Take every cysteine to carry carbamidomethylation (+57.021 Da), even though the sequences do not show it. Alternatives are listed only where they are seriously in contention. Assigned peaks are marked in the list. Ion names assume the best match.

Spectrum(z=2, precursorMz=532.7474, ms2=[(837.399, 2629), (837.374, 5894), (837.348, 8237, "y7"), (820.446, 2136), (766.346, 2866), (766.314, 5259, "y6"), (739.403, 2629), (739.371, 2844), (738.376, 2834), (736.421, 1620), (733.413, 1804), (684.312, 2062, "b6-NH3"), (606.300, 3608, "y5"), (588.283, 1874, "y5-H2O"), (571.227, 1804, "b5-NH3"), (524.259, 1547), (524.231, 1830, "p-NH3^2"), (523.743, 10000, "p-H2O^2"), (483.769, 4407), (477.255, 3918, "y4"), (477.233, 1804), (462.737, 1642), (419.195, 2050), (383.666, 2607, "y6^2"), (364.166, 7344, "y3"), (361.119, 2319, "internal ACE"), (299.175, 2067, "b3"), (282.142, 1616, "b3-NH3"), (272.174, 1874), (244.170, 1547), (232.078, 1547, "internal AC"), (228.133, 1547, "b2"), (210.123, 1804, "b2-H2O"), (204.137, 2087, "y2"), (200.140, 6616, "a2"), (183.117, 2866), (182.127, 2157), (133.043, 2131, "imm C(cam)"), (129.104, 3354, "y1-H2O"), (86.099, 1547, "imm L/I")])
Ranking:
1. QVACEICGK | high
Modifications: only the fixed ones | Error: +1.1 ppm | Intensity explained: 62% | Source protein: POZ-, AT hook-, and zinc finger-containing protein 1 (PATZ1, Q9HBE1) | Neutral mass: 1063.480 Da | Order not fixed by the main ion series: Q1-V2, G8-K9

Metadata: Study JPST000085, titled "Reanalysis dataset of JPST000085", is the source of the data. Sample organism: Homo sapiens. Sample conditions: strain: 585A1 induced pluripotent stem cell line; material: cells. enzyme=trypsin. MS used: TripleTOF 5600.